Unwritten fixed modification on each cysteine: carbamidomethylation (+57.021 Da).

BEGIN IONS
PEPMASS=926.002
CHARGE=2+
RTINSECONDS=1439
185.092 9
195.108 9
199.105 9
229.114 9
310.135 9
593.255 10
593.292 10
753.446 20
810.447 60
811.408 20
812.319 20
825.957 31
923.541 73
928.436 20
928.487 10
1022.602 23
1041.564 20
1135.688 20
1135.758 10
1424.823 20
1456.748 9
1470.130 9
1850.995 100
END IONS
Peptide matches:
#1 EAPETTSLVLGSAHALVR (high, 90%)
Modified residues: none; Matched intensity: 70%
Matched peaks: 753.45 y7, 810.45 y8, 825.96 y16²⁺, 923.54 y9, 1022.60 y10, 1041.56 b10, 1135.69 y11, 1424.82 y14, 1851.00 p

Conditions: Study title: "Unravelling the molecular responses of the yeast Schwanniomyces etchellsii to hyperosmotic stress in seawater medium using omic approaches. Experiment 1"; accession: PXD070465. Recorded for this sample: organism: Schwanniomyces etchellsii; strain: CECT 11406; material: yeast cells. enzyme=trypsin. The mass spectrometer was TripleTOF 6600+.